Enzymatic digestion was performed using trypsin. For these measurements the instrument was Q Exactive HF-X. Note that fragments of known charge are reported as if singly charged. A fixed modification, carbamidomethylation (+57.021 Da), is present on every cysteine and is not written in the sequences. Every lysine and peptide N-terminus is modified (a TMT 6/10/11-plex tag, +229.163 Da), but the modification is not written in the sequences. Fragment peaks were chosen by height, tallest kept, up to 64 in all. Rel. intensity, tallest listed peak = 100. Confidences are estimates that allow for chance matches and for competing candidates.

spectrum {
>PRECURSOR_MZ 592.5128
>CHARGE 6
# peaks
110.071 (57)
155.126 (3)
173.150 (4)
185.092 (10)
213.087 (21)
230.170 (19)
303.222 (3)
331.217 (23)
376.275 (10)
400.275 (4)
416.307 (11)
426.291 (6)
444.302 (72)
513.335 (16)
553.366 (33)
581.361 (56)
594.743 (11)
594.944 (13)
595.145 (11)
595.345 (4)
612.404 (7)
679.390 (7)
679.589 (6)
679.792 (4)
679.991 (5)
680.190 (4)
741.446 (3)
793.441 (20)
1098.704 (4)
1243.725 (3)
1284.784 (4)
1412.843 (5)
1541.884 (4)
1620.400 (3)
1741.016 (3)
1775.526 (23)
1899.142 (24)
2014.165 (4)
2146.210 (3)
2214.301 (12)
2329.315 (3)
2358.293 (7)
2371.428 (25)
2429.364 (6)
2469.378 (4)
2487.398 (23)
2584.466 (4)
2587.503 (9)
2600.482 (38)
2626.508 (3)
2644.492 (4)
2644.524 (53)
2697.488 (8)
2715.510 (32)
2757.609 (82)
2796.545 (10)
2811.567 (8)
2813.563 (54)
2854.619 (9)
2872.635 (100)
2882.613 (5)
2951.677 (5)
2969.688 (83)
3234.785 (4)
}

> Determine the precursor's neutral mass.
By the relation M = (m/z − 1.00728) × 6, M is 3549.033 Da.

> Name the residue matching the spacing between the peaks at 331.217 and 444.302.
The two peaks differ by 113.085; this matches leucine or isoleucine (L/I), residue mass 113.084.

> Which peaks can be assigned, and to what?
376.275 y1 +K
513.335 y2 +H
612.404 y3 +V
741.446 y4 +E
1098.704 y5 +K
1284.784 y6 +W
1412.843 y7 +Q
1541.884 y8 +E
1899.142 y9 +K
2014.165 y10 +D
2371.428 y11 +K
1243.725 y12^2+ +D
2587.503 y13 +T
2644.524 y14 +G
2757.609 y15 +L
2872.635 y16 +D
2969.688 y17 +P
331.217 b1 +T
444.302 b2 +L
581.361 b3 +H
793.441 b5 +PD
2626.508 y14-18
2854.619 y16-18
2951.677 y17-18
426.291 b2-18
303.222 a1
416.307 a2
553.366 a3
1775.526 prec^2+
185.092 internal PD-28
213.087 internal PD
110.071 H immonium
230.170 cleaved tag

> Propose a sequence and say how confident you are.
TLHPDLGTDKDKEQWKEVHK
Confidence: 0.99
Not ruled out: n/a

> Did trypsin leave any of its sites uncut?
Yes; the enzyme missed 3, after K10, K12 and K16.